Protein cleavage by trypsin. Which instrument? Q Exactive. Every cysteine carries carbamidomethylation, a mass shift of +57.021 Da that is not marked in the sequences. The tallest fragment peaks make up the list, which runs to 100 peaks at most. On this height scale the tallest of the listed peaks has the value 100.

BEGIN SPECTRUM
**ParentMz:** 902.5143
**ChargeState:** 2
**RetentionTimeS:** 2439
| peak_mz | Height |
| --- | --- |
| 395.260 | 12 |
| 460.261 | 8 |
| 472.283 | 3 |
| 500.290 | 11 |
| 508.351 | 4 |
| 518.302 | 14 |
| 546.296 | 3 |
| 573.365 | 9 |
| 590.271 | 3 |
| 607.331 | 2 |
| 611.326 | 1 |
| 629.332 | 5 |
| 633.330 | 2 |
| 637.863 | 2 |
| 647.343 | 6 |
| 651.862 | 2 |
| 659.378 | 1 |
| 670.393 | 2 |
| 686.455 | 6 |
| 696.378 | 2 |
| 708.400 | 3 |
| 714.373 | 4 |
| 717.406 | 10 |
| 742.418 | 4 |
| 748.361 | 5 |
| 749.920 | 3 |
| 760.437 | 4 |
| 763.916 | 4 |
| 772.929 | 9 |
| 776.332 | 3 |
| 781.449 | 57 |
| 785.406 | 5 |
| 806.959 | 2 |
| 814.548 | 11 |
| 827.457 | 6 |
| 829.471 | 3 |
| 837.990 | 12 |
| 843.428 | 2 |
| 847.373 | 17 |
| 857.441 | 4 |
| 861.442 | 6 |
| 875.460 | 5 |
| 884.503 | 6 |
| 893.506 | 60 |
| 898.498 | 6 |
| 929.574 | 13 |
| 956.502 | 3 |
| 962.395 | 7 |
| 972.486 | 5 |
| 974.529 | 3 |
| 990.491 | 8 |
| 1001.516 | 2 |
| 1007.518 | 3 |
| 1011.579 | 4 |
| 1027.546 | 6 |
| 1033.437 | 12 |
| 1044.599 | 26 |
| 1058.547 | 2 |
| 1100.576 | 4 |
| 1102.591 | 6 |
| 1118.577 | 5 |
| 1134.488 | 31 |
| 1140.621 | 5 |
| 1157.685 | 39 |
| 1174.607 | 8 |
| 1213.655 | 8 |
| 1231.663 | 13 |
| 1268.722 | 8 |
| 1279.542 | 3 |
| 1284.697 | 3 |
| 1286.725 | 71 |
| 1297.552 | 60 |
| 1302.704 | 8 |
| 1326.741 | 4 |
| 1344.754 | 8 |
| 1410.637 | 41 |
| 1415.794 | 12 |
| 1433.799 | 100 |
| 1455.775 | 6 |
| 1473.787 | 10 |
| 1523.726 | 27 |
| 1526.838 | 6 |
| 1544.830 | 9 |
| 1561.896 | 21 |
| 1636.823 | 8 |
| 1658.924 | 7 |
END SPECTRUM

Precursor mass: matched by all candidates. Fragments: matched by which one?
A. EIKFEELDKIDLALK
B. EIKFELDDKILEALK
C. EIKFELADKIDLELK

B

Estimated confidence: very strong
Labelled peaks:
500.290  b4-H2O
518.302  b4
573.365  y5
607.331  b10-H2O++
629.332  b5-H2O
647.343  b5
686.455  y6
708.400  y12-H2O++
717.406  y12++
742.418  b6-H2O
760.437  b6
763.916  b13-H2O++
772.929  b13++
781.449  y13++
814.548  y7
829.471  b14++
837.990  y14++
857.441  b7-H2O
875.460  b7
893.506  precursor-H2O++
929.574  y8
972.486  b8-H2O
990.491  b8
1044.599  y9
1100.576  b9-H2O
1118.577  b9
1157.685  y10
1213.655  b10-H2O
1231.663  b10
1268.722  y11-H2O
1286.725  y11
1326.741  b11-H2O
1344.754  b11
1415.794  y12-H2O
1433.799  y12
1455.775  b12-H2O
1473.787  b12
1526.838  b13-H2O
1544.830  b13
1561.896  y13